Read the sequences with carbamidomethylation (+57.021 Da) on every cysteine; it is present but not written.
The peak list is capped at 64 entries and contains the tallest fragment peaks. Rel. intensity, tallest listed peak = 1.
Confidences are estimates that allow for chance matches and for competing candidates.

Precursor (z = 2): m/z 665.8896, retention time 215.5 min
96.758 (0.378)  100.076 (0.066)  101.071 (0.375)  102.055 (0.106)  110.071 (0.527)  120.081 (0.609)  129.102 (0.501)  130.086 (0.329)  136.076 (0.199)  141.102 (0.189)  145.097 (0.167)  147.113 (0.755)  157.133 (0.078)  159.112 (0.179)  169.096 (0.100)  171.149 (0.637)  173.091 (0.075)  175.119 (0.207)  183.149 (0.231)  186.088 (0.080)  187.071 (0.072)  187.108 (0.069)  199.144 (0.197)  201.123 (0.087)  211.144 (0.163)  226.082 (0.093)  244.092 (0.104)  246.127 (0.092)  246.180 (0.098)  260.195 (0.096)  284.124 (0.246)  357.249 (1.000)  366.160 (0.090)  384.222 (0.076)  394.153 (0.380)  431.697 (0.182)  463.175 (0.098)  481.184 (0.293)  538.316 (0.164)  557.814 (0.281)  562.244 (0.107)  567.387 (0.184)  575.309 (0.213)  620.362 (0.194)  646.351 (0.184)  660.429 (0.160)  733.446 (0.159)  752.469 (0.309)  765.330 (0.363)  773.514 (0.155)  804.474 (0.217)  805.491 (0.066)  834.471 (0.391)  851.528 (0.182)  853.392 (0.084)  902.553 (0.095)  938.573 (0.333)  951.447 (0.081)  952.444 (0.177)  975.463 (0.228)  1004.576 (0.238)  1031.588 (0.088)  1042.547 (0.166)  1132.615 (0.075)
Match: VVQGIFEQAIVK [99%]
Theoretical neutral mass: 1329.7656 Da
Precursor mass error: -0.7 ppm
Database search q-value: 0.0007
Protein match: Arginine--tRNA ligase, cytoplasmic (TRIADDRAFT_56467, B3RY80)
Precursor neutral mass: 1329.765 Da
Marked peaks: y1 = 147.113 | a2 = 171.149 | immonium F = 120.081 | y1-H2O = 129.102 | y7 = 834.471 | immonium Q = 101.071 | y1-NH3 = 130.086 | y10-H2O²⁺ = 557.814 | y9 = 1004.576 | b2 = 199.144 | immonium E = 102.055 | y2 = 246.180 | b4 = 384.222

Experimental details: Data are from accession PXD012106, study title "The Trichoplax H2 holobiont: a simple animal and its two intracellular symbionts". Species sampled: Trichoplax sp. H2. Metaproteomics of whole Trichoplax H2 animals hosting two intracellular bacterial symbionts. Pooled samples of 10 or 30 individuals were analysed to characterise symbiont physiology. No experimental contrast between conditions is designed. Cleaved with trypsin. The instrument was Q Exactive, and the fragmentation method was HCD.